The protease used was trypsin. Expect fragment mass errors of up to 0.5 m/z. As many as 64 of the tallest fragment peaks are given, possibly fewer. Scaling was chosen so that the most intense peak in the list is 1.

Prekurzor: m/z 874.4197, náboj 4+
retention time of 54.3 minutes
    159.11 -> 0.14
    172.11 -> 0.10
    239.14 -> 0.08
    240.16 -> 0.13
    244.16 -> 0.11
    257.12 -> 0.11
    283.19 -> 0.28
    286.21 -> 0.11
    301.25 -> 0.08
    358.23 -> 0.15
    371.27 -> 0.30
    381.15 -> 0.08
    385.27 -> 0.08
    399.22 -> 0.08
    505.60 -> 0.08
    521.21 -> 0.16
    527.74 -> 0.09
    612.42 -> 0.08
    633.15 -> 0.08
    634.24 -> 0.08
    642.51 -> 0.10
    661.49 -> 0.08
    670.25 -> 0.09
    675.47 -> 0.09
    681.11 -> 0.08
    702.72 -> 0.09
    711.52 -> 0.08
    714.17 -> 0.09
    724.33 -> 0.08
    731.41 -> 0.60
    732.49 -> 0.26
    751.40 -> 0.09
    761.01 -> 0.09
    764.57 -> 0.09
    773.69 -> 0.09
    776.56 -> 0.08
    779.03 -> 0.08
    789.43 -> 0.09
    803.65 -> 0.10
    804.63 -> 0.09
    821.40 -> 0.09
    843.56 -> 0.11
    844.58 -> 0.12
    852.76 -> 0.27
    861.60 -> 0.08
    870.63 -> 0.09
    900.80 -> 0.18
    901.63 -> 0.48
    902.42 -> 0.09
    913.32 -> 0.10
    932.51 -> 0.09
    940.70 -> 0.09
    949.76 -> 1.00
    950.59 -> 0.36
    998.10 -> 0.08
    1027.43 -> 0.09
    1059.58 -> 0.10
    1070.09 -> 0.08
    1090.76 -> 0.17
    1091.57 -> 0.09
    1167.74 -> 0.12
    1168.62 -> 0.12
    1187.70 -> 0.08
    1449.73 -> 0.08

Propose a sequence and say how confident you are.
{"GGGGGISDSGWQQQPGQPPPHSTWNHLPLYGGPK": "almost certain"}

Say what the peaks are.
244.16 = y2 | 301.25 = y3 | 358.23 = y4 | 521.21 = y5 | 634.24 = y6 | 731.41 = y7 | 844.58 = y8 | 949.76 = y17(2+) | 1090.76 = y20(2+) | 172.11 = b3 | 286.21 = b5 | 399.22 = b6 | 1187.70 = b13 | 283.19 = y3-H2O | 940.70 = y17-H2O(2+) | 381.15 = b6-H2O | 913.32 = b11-H2O | 371.27 = a6 | 670.25 = b9-H2O or y18-H2O(3+) | 1059.58 = b12 or b31-H2O(3+) | 159.11 = imm(W) | 732.49 = y7 M+1

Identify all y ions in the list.
y2, y3, y4, y5, y6, y7, y8, y17 and y20.

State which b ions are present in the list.
b3, b5, b6 and b13.